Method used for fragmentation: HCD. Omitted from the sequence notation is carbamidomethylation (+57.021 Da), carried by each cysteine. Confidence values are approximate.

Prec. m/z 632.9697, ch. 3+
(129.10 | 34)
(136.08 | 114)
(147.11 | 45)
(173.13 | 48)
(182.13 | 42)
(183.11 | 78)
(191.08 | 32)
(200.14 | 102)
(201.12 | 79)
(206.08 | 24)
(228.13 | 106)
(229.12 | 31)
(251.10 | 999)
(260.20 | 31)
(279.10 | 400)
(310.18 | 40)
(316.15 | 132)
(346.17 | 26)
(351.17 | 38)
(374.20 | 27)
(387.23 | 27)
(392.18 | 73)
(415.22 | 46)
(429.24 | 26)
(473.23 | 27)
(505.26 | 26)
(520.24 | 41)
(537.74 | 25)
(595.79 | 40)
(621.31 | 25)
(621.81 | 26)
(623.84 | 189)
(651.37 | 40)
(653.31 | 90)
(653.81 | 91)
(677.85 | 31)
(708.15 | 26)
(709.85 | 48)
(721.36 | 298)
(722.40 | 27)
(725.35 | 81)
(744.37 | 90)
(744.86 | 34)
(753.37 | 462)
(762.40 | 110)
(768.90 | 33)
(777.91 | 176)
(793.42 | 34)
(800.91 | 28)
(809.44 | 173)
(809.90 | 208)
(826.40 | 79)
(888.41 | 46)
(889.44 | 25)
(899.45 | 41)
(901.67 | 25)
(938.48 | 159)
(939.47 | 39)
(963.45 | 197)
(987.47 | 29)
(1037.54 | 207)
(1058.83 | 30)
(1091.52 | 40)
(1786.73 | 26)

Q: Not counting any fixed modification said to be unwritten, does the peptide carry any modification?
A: Yes; oxidation on M16.

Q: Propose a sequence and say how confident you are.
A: {"DYISLDVQHTSSISGM[+15.9949]K": "firm, 99%"}

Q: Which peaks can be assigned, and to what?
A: 147.11: y1 | 351.17: y3 | 725.35: y7 | 826.40: y8 | 963.45: y9 | 1091.52: y10 | 595.79: y11^2 | 653.31: y12^2 | 709.85: y13^2 | 753.37: y14^2 | 809.90: y15^2 | 279.10: b2 | 392.18: b3 | 129.10: y1-18 | 374.20: y4-64 | 762.40: y8-64 | 899.45: y9-64 | 473.23: y9-18^2 | 537.74: y10-17^2 | 621.31: y12-64^2 | 677.85: y13-64^2 | 721.36: y14-64^2 | 744.37: y14-18^2 | 744.86: y14-17^2 | 777.91: y15-64^2 | 800.91: y15-18^2 | 251.10: a2 | 173.13: internal IS-28 | 183.11: internal IS-18 | 200.14: internal VQ-28 | 201.12: internal IS | 228.13: internal VQ | 229.12: internal LD | 316.15: internal SLD | 415.22: internal SLDV | 429.24: internal ISLD | 136.08: Imm-Y | 621.81: y12-64^2 iso1 | 653.81: y12^2 iso1

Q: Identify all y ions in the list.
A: y1, y3, y7, y8, y9, y10, y11, y12, y13, y14 and y15.

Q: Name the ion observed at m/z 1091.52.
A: The ion observed at m/z 1091.52 is y10. It represents the last 10 residues (QHTSSISGMK), charge 1+.

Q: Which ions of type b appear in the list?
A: b2 and b3.